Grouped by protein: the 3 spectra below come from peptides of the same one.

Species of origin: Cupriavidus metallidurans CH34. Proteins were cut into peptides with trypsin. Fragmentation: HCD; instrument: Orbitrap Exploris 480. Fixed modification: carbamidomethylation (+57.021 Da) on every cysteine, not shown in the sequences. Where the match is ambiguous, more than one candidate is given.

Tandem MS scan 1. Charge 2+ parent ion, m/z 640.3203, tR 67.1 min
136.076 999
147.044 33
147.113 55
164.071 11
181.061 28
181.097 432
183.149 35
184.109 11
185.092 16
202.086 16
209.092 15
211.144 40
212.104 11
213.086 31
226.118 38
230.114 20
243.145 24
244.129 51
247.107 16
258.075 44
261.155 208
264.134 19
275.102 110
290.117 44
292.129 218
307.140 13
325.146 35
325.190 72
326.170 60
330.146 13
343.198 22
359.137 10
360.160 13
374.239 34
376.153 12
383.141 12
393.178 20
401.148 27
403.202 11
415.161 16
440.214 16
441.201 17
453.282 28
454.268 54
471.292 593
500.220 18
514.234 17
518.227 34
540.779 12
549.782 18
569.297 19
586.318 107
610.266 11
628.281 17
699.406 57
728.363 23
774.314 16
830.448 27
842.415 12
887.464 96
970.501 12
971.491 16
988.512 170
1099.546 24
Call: YQTGMIDPLNK
Estimated confidence: 99%
Annotated peaks: 147.113: y1 +K, 261.155: y2 +N, 374.239: y3 +L, 471.292: y4 +P, 586.318: y5 +D, 699.406: y6 +I, 830.448: y7 +M, 887.464: y8 +G, 988.512: y9 +T, 292.129: b2 +YQ, 393.178: b3 +T, 243.145: y2-H2O, 244.129: y2-NH3, 453.282: y4-H2O, 454.268: y4-NH3, 569.297: y5-NH3, 970.501: y9-H2O, 971.491: y9-NH3, 1099.546: y10-NH3, 549.782: y10-H2O++, 275.102: b2-NH3, 376.153: b3-NH3, 264.134: a2, 183.149: int PL-CO, 185.092: int DP-CO, 211.144: int PL, 212.104: int QT-H2O, 213.086: int DP, 230.114: int QT, 290.117: int TGM, 326.170: int IDP, 360.160: int MID, 403.202: int TGMI, 440.214: int DPLN, 136.076: imm(Y)

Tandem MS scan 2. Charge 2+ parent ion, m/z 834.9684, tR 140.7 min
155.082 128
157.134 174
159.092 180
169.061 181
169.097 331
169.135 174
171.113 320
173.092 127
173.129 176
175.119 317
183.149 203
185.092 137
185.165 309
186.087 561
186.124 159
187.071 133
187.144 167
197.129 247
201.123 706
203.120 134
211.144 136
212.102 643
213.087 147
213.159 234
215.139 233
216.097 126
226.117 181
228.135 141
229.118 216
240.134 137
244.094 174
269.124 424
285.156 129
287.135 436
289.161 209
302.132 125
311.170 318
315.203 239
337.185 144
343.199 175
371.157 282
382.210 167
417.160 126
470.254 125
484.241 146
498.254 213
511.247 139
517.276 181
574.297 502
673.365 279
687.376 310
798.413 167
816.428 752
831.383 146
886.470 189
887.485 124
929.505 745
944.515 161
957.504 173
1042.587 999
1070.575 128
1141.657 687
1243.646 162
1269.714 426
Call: GQTLQVLLELGVEGGR
Estimated confidence: 99%
Annotated peaks: 175.119: y1 +R, 289.161: y3 +GG, 517.276: y5 +VE, 574.297: y6 +G, 687.376: y7 +L, 816.428: y8 +E, 929.505: y9 +L, 1042.587: y10 +L, 1141.657: y11 +V, 1269.714: y12 +Q, 186.087: b2 +GQ, 287.135: b3 +T, 798.413: y8-H2O, 169.061: b2-NH3, 269.124: b3-H2O, 382.210: b4-H2O, 511.247: b5-NH3, 171.113: int LG, 185.165: int VL-CO, 187.071: int EG, 187.144: int TL-CO, 197.129: int TL-H2O, 201.123: int VE-CO, 213.159: int VL, 215.139: int TL, 228.135: int QV, 229.118: int VE, 244.094: int EGG, 343.199: int QTL

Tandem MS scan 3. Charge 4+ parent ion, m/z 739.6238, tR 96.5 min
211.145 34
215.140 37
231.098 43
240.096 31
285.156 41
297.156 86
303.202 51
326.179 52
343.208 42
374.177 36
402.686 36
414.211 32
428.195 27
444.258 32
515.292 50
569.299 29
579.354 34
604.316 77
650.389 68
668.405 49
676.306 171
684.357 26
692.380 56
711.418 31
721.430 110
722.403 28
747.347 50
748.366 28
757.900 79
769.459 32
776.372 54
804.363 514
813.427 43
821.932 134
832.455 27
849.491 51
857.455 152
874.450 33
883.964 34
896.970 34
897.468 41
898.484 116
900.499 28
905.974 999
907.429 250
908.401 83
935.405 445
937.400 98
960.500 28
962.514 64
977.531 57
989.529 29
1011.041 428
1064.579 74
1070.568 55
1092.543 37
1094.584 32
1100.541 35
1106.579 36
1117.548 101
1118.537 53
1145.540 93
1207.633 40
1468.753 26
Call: RDAAFDAGMPIPAQMYRPGAAGPVATPAR
Estimated confidence: 99%
Annotated peaks: 343.208: y3 +PAR, 444.258: y4 +T, 515.292: y5 +A, 711.418: y7 +PV, 1064.579: y12, 692.380: y14++ +YR, 757.900: y15++ +M, 821.932: y16++ +Q, 857.455: y17++ +A, 905.974: y18++ +P, 604.316: y18+++, 962.514: y19++ +I, 1011.041: y20++ +P, 414.211: b4, 676.306: b6 +FD, 747.347: b7 +A, 374.177: b7++, 804.363: b8 +G, 402.686: b8++, 935.405: b9 +M, 1145.540: b11 +PI, 326.179: y3-NH3, 896.970: y18-H2O++, 897.468: y18-NH3++, 776.372: a8, 1117.548: a11, 211.145: int PI, 297.156: int PAQ, 428.195: int PAQM
Likely interfering peptide: KLNAQLTELTEQQAAYIGVK (3+), giving 303.202: y3, 579.354: y5, 650.389: y6, 668.405: b6, 721.430: y7, 769.459: b7, 1106.579: y10, 1207.633: y11

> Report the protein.
Enzyme (Rmet_4770, Q1LDZ4).

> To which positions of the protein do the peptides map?
YQTGMIDPLNK (6-16), GQTLQVLLELGVEGGR (163-178), RDAAFDAGMPIPAQMYRPGAAGPVATPAR (334-362).

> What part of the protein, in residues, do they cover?
Residue count: 56 covered of 423 total (13%).